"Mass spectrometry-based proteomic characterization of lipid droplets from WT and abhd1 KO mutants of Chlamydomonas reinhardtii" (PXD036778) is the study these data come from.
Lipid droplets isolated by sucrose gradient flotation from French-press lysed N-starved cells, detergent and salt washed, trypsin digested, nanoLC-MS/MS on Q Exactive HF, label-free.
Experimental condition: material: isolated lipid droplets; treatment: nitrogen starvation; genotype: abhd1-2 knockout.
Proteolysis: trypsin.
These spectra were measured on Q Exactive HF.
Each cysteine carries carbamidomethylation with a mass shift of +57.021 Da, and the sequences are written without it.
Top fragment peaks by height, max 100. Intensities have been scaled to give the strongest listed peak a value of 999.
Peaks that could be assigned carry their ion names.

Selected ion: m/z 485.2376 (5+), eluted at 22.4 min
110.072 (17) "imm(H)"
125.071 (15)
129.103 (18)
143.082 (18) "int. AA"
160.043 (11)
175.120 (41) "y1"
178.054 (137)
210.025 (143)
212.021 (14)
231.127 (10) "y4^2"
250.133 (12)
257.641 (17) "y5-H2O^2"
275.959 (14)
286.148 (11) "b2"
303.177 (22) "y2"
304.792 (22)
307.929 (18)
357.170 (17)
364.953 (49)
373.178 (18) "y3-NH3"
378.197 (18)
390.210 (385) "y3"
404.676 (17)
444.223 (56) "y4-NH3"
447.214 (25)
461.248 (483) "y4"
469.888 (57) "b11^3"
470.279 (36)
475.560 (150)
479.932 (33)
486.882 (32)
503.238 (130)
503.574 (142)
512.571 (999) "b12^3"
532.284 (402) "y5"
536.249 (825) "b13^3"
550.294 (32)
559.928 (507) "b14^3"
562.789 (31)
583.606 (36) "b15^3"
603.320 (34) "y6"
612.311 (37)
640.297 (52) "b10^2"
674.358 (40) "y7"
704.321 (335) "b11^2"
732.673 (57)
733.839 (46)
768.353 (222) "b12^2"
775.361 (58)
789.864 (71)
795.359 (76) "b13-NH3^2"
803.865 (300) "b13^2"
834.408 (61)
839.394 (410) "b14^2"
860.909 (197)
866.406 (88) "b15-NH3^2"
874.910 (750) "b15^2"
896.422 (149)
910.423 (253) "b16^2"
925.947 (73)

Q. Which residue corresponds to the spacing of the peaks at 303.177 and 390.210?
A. The observed gap, 87.033, agrees with the residue mass of serine (S), 87.032.

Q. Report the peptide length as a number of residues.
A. Residues: 22.

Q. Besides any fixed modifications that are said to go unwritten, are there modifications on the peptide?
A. No, none.

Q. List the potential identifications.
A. EREQEGHRQEQQAAAAAAASQR (prob. 99%)

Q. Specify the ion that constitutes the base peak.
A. m/z 512.571 is assigned as b12^3, that is, the first 12 residues (EREQEGHRQEQQ), charge 3+.

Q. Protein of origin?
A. AB hydrolase-1 domain-containing protein (CHLRE_06g278119v5, A0A2K3DNW7), residues 213 to 234.

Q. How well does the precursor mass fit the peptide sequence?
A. Computed m/z 485.2371, giving +0.9 ppm error.